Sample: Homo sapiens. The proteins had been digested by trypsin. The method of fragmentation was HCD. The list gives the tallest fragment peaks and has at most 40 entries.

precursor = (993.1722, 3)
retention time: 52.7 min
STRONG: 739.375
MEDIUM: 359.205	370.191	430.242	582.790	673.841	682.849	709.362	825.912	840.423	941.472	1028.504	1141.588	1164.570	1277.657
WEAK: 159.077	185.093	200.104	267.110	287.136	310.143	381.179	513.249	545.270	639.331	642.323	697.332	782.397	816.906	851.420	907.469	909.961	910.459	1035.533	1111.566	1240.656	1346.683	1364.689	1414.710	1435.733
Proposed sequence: WPQTPSPLQELSAQSSVLSTTPPDAPSR - 85%; else PWQTPSPLQELSAQSSVLSTTPPDAPSR - 15%
Mods: none; Chemical formula: C130H205N35O45; Calculated monoisotopic mass: 2976.4829 Da; Backbone bonds with an ion: 19 of 27; Protein match: Amphoterin-induced protein 3 (AMIGO3, Q86WK7); Protein positions: 419-446
What each peak is under the best match:
ion	m/z
y3	359.205
y4	430.242
y5	545.270
y6	642.323
y7	739.375
y7^2+	370.191
y8	840.423
y9	941.472
y10	1028.504
y11	1141.588
y12	1240.656
y14	1414.710
b4	513.249
b6	697.332
b8	907.469
b9	1035.533
b10	1164.570
b11	1277.657
b12	1364.689
b13	1435.733
b12-H2O	1346.683
internal SA	159.077
internal PS	185.093
internal AQ	200.104
internal SAQ	287.136
internal PPD	310.143
internal PPDA	381.179